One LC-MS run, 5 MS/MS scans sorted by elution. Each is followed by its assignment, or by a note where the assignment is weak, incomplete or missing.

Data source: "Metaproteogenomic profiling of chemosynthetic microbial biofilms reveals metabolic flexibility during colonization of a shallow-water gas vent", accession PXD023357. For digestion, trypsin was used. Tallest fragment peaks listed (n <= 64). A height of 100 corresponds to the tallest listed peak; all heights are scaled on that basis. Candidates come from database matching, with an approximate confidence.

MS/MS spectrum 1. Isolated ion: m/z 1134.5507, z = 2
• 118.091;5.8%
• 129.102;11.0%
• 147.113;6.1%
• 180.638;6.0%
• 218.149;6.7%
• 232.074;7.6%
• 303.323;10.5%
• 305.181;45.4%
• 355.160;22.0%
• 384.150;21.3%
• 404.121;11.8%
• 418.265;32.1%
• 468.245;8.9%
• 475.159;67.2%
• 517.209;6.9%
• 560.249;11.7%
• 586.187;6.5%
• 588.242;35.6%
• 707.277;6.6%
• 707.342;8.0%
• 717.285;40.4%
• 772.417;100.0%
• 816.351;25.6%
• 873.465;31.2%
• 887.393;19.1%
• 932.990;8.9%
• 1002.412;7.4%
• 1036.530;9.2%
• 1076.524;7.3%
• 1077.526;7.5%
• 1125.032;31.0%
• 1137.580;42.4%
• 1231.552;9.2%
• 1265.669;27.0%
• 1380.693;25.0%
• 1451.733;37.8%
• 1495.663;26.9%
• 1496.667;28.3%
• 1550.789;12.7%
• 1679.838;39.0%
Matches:
#1 N[+0.9840]GAC[+57.0215]AIEVADKTYTPQEISAK isolated at M+1 [0.90]
Mods: deamidation on N1 and carbamidomethylation on C4 | Elemental formula: C96H155N25O36S | Measured neutral mass: 2267.087 Da (M+1 peak)
Labelled peaks:
129.10	y1-H2O
147.11	y1
218.15	y2
232.07	int(AC[+57.0215])
305.18	y3
355.16	int(PQE)
404.12	b4
418.27	y4
468.25	int(PQEI)
475.16	b5
560.25	a6
588.24	b6
717.29	b7
772.42	y7
816.35	b8
873.47	y8
887.39	b9
1002.41	b10
1036.53	y9
1076.52	y20 2+
1125.03	precursor-H2O 2+
1137.58	y10
1231.55	b12
1265.67	y11
1380.69	y12
1451.73	y13
1495.66	b14
1496.67	b14 13C
1550.79	y14
1679.84	y15

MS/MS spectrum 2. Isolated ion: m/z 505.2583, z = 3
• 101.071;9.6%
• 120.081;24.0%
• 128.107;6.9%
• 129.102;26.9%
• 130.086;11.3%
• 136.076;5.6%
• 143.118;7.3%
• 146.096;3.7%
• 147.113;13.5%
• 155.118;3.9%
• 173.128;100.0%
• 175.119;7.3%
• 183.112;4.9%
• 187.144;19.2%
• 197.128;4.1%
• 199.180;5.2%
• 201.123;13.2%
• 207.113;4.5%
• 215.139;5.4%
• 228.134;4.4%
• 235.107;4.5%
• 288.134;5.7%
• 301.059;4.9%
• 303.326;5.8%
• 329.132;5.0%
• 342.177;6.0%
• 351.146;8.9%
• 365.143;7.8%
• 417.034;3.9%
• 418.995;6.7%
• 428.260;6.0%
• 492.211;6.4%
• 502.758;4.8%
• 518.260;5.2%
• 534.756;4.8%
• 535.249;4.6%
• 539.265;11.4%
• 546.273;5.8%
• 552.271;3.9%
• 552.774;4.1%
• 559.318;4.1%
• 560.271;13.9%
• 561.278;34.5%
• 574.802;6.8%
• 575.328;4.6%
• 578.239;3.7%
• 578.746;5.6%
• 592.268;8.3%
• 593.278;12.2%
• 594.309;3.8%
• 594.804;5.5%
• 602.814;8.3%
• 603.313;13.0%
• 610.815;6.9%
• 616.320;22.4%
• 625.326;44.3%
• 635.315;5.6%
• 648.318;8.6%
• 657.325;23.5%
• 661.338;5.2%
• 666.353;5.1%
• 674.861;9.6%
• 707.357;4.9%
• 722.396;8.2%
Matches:
#1 TVTLM[+15.9949]ELINNIAK plus a calcium ion in place of two protons (+37.947 Da), site not determined [0.30]
Measured neutral mass: 1512.753 Da
Labelled peaks:
129.10	y1-H2O
130.09	y1-NH3
147.11	y1
173.13	a2
183.11	b2-H2O
201.12	b2
342.18	int(INN)
559.32	y5
625.33	y11-CH4SO 2+
648.32	y11-H2O 2+
657.33	y11 2+

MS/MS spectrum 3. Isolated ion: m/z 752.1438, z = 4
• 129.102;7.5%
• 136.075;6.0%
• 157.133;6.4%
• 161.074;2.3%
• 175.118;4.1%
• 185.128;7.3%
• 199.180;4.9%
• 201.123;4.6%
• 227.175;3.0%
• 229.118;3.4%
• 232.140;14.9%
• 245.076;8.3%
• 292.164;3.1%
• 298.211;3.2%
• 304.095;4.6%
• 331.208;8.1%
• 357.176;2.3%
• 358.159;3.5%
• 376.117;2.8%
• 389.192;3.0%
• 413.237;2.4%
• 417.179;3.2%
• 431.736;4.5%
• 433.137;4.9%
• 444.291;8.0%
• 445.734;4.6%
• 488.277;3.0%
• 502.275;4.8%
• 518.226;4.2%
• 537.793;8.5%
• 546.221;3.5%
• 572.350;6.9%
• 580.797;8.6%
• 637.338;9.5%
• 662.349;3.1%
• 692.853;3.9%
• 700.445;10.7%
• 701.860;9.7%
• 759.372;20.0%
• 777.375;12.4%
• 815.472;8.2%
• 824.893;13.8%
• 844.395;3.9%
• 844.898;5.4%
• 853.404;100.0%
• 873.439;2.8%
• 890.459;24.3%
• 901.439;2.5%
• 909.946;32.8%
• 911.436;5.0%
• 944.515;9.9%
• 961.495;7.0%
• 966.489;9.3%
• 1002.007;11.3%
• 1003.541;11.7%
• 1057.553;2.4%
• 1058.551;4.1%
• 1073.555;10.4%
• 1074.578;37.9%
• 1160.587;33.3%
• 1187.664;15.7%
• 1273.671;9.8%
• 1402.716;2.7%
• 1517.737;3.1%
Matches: no peptide assigned
Measured neutral mass: 3004.546 Da

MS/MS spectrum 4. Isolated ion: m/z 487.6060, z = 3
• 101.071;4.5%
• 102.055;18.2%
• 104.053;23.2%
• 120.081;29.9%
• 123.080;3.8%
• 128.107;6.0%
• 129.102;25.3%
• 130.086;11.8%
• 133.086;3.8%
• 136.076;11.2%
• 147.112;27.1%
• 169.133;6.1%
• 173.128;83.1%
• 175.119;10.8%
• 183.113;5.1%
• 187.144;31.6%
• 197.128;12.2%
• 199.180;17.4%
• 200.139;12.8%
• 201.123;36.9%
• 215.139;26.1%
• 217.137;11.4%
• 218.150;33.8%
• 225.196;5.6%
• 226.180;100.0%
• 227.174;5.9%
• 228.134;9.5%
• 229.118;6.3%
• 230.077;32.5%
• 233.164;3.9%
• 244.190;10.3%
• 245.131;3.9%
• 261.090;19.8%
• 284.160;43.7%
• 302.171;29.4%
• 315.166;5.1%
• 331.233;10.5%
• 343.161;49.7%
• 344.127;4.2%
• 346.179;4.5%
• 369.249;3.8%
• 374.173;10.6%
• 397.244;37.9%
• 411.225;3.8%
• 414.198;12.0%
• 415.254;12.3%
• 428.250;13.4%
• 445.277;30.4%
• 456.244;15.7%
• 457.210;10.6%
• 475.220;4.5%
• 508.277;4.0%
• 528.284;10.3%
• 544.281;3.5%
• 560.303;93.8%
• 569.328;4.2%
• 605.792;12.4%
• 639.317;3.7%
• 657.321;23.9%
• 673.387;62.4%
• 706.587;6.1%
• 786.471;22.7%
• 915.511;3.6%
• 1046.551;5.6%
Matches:
#1 TVTLMELIN[+0.9840]NIAK [0.98]
Mods: deamidation on N9 | Elemental formula: C64H113N15O21S | Measured neutral mass: 1459.796 Da
Labelled peaks:
102.06	imm. E
104.05	imm. M
129.10	y1-H2O
130.09	y1-NH3
147.11	y1
173.13	a2
183.11	b2-H2O
187.14	int(TL-CO)
197.13	int(TL-H2O)
199.18	int(LI-CO)
200.14	y2-H2O
201.12	b2
215.14	int(TL)
217.14	int(LM-CO)
218.15	y2
227.17	int(LI)
228.13	int(NI)
229.12	int(IN[+0.9840])
230.08	int(N[+0.9840]N)
245.13	int(LM)
261.09	int(ME)
284.16	b3-H2O
302.17	b3
331.23	y3
343.16	int(IN[+0.9840]N)
346.18	int(TLM)
374.17	int(LME)
397.24	b4-H2O
414.20	int(N[+0.9840]NIA)
415.25	b4
428.25	y4-NH3
445.28	y4
456.24	int(LIN[+0.9840]N)
475.22	int(TLME)
528.28	b5-H2O
560.30	y5
657.32	b6-H2O
673.39	y6
786.47	y7
915.51	y8
1046.55	y9

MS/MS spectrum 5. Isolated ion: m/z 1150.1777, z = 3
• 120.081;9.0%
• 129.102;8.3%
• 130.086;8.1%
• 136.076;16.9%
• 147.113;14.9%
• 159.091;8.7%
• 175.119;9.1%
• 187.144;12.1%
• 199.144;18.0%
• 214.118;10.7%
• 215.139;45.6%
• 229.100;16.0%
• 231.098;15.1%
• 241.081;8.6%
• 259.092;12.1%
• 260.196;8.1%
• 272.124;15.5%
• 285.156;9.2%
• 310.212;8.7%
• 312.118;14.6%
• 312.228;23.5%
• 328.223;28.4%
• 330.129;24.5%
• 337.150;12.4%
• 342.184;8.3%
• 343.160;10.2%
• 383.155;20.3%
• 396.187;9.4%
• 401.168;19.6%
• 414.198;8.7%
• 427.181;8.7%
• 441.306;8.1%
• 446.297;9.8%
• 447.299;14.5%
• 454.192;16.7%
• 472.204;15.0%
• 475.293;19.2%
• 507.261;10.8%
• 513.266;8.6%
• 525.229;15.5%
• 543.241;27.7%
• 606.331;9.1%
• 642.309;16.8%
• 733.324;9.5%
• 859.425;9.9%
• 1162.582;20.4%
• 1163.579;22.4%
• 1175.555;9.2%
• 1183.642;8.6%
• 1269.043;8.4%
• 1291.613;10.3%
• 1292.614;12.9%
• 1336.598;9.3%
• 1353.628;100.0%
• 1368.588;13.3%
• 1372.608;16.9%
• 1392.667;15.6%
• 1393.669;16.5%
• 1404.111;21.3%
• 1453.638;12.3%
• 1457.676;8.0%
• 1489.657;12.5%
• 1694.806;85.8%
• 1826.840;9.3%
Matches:
#1 EEAAAAVAAESSTGTWTTVWTDLLTDM[+15.9949]EFYK with a potassium ion in place of a proton (+37.956 Da) (unlocalised) [0.40]
Measured neutral mass: 3447.511 Da
Labelled peaks:
120.08	imm. F
129.10	y1-H2O
130.09	y1-NH3
136.08	imm. Y
147.11	y1
159.09	imm. W
214.12	int(AAA)
231.10	a2
241.08	b2-H2O
259.09	b2
272.12	int(EAA)
285.16	int(AAAA)
310.21	int(LLT-H2O)
312.12	b3-H2O
328.22	int(LLT)
330.13	b3
343.16	int(EAAA)
383.16	b4-H2O
401.17	b4
454.19	b5-H2O
472.20	b5
525.23	b6-H2O
543.24	b6
642.31	b7
733.32	y5
1175.56	y9
1336.60	y23-CH4SO 2+
1368.59	y23 2+
1404.11	y24 2+
1453.64	y25 2+